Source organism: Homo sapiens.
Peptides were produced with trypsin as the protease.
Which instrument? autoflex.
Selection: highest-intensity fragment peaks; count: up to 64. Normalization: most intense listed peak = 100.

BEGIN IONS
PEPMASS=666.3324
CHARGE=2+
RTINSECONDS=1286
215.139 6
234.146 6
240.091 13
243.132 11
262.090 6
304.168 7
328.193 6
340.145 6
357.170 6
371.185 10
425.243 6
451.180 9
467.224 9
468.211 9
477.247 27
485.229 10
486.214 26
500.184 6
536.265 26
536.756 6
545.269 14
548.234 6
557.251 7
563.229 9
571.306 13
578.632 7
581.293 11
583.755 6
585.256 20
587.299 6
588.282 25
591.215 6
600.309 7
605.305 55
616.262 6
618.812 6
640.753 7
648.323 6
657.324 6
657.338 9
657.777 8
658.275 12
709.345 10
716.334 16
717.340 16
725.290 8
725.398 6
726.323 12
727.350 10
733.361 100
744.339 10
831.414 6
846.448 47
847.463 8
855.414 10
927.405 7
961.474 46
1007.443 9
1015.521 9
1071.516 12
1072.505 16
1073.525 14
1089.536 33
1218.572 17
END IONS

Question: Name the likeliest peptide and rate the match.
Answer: LEQDLQQMQAK
Probability: 99%

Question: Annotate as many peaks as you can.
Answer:
mz,ion
215.139,a2+
243.132,b2+
328.193,y3-H2O+
371.185,b3+
468.211,b4-H2O+
477.247,y4+
485.229,internal-QDLQ
486.214,b4+
536.265,y9-H2O++
536.756,y9-NH3++
545.269,y9++
581.293,b5-H2O+
588.282,y5-NH3+
605.305,y5+
657.324,parent-H2O++
709.345,b6-H2O+
716.334,y6-NH3+
727.350,b6+
733.361,y6+
846.448,y7+
855.414,b7+
961.474,y8+
1071.516,y9-H2O+
1072.505,y9-NH3+
1089.536,y9+
1218.572,y10+

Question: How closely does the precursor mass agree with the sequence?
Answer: Calculated m/z: 666.3348; error: -3.6 ppm.

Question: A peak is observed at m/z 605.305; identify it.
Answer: The peak at m/z 605.305 is assigned to y5+, which represents the last 5 residues (QMQAK), charge 1+.

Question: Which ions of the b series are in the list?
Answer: b2, b3, b4, b6 and b7.

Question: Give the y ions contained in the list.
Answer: y4, y5, y6, y7, y8, y9 and y10.